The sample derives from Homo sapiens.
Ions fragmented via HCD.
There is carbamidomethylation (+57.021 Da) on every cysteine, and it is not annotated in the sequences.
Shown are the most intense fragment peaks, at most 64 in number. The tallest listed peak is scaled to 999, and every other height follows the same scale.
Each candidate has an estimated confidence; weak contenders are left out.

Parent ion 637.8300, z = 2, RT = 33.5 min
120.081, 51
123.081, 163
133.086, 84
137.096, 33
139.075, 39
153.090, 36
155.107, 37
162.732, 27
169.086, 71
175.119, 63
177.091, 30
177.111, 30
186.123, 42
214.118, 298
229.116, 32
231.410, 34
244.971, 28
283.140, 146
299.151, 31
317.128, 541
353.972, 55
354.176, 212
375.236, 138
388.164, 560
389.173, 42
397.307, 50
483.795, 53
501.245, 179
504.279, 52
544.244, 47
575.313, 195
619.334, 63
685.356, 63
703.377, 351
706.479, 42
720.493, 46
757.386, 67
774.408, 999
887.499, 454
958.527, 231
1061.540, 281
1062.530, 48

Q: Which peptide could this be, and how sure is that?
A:
1) [+43.0058]-LCAIAQAESLR (very strong, 99%)

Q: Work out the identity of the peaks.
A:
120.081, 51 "unassigned"
123.081, 163 "unassigned"
133.086, 84 "unassigned"
137.096, 33 "unassigned"
139.075, 39 "unassigned"
153.090, 36 "unassigned"
155.107, 37 "unassigned"
162.732, 27 "unassigned"
169.086, 71 "unassigned"
175.119, 63 "y(1)+"
177.091, 30 "unassigned"
177.111, 30 "unassigned"
186.123, 42 "unassigned"
214.118, 298 "unassigned"
229.116, 32 "unassigned"
231.410, 34 "unassigned"
244.971, 28 "unassigned"
283.140, 146 "unassigned"
299.151, 31 "unassigned"
317.128, 541 "b(2)+"
353.972, 55 "unassigned"
354.176, 212 "unassigned"
375.236, 138 "y(3)+"
388.164, 560 "b(3)+"
389.173, 42 "unassigned"
397.307, 50 "unassigned"
483.795, 53 "unassigned"
501.245, 179 "b(4)+"
504.279, 52 "y(4)+"
544.244, 47 "unassigned"
575.313, 195 "y(5)+"
619.334, 63 "unassigned"
685.356, 63 "y(6)-H2O+"
703.377, 351 "y(6)+"
706.479, 42 "unassigned"
720.493, 46 "unassigned"
757.386, 67 "y(7)-NH3+"
774.408, 999 "y(7)+"
887.499, 454 "y(8)+"
958.527, 231 "y(9)+"
1061.540, 281 "unassigned"
1062.530, 48 "unassigned"